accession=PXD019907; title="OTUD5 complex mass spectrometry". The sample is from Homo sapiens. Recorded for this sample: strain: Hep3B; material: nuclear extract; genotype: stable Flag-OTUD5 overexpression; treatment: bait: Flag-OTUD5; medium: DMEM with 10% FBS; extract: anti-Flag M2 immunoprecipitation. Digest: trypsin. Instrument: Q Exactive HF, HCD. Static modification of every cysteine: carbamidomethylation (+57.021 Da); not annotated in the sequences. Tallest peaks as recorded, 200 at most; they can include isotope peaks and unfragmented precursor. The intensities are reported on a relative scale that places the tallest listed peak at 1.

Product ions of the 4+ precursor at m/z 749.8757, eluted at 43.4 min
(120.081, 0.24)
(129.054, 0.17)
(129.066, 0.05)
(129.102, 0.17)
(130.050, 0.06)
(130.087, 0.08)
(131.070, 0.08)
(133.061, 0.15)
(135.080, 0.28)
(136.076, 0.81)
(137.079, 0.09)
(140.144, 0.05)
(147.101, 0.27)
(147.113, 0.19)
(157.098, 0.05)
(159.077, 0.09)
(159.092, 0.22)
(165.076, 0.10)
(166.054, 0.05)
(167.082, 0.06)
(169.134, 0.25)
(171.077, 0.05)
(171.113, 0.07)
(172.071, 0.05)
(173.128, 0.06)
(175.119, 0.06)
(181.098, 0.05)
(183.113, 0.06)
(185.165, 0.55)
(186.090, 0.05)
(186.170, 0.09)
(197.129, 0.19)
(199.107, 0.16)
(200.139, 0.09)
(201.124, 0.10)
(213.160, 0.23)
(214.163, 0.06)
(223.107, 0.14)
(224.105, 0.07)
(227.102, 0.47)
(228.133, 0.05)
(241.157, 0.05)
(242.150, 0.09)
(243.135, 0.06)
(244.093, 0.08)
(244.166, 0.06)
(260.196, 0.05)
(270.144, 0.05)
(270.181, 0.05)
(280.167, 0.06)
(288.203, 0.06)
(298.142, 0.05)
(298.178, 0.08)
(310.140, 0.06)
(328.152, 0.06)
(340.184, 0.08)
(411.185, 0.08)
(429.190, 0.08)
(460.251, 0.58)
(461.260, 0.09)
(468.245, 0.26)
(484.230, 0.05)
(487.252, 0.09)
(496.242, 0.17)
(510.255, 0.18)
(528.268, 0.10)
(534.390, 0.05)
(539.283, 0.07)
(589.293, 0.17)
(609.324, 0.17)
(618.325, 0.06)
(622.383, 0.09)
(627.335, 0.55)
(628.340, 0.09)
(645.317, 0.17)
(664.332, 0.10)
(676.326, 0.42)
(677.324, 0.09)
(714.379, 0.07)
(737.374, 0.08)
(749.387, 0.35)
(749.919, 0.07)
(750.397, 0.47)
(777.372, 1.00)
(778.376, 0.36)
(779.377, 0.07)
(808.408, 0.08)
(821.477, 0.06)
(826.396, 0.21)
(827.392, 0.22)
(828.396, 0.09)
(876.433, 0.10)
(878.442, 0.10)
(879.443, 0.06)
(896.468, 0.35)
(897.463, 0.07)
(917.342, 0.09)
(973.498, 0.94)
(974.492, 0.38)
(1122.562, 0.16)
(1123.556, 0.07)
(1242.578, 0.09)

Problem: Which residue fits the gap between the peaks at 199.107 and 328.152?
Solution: With a residue mass of 129.043, glutamate (E) matches the gap of 129.045.

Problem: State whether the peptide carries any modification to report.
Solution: No, none to report.

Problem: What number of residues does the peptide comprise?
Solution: A total of 29 residues.

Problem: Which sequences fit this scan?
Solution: TPETVVPTAPELQASASTDQPVTSEPTSR
Estimated probability: 0.99
Runners-up: nothing close

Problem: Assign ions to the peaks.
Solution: 171.11 a2; 175.12 y1; 181.10 b2-H2O; 199.11 b2; 270.14 internal PTA; 280.17 internal VPT-H2O; 298.14 internal APE; 298.18 internal VPT; 310.14 b3-H2O; 328.15 b3; 340.18 internal PEL; 411.19 b4-H2O; 429.19 b4; 460.25 y4; 468.25 internal PELQ; 487.25 y9^2+; 496.24 internal PTAPE; 510.26 b5-H2O; 528.27 b5; 539.28 internal PELQA; 589.29 y5; 609.32 b6-H2O; 627.34 b6; 628.34 b6 13C; 676.33 y6; 677.32 y6 13C; 777.37 y7; 778.38 y7 13C; 779.38 y7 13C2; 876.43 y8; 896.47 b9; 897.46 b9 13C; 973.50 y9; 1122.56 b11; 1123.56 b11 13C

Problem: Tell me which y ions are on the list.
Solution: y1, y4, y5, y6, y7, y8 and y9.

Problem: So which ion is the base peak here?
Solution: The annotation at m/z 777.372 is y7, which stands for the last 7 residues (TSEPTSR), charge 1+.